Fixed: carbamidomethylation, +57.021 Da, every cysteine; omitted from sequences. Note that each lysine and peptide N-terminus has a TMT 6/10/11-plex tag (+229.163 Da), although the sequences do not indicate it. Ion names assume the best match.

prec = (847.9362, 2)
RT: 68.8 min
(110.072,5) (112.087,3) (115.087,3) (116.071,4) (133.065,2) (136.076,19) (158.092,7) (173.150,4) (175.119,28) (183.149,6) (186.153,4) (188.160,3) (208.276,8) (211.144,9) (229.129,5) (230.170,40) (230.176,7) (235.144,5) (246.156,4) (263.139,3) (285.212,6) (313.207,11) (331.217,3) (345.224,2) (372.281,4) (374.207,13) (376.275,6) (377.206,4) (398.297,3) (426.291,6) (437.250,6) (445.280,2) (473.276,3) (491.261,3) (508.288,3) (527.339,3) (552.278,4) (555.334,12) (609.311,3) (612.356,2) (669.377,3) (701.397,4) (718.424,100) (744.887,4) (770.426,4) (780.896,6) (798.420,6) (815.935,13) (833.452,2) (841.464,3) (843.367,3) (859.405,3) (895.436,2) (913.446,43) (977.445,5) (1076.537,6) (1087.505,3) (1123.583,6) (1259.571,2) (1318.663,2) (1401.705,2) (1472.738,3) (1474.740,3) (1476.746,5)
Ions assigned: 718.424 [y6], 913.446 [b7-64], 230.170 [whole tag], 175.119 [y1], 136.076 [imm Y], 815.935 [parent-64^2+], 374.207 [int(PLY)], 555.334 [b3-64], 158.092 [y1-17], 1076.537 [y10], 1123.583 [b9-64], 426.291 [b2-64], 798.420 [b6-64], 229.129 [y2-17], 977.445 [b7], 701.397 [y6-17], 377.206 [b1], 246.156 [y2], 669.377 [b5-64], 473.276 [int(PLYV)], 112.087 [imm R-17], 508.288 [y4], 491.261 [y4-17], 833.452 [y7], 612.356 [b4-64], 1318.663 [y12], 345.224 [y3]
Candidate: M[Oxidation]LEGGEDPLYVAR
Confidence: firm, 99%
Not ruled out: n/a
PTMs: oxidation on M1
Chemical formula: C71[13C]4H120N17[15N]O24S
Calculated monoisotopic mass: 1693.8548 Da
Explained intensity: 69%
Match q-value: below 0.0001
Stretches of unproven order: L2-E3, G4-E6, P8-L9
Probably co-isolated: TYDSYLGDDYVR [z=2] - 437.250 [y3], 552.278 [y4], 609.311 [b3], 859.405 [b5], 1087.505 [y9]

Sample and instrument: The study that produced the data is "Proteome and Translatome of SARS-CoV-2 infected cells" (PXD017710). Biological source: Homo sapiens. Sample details: run type: fraction series; material: cells; fraction: 2. Enzyme: trypsin. Instrument and fragmentation method: Q Exactive HF, HCD.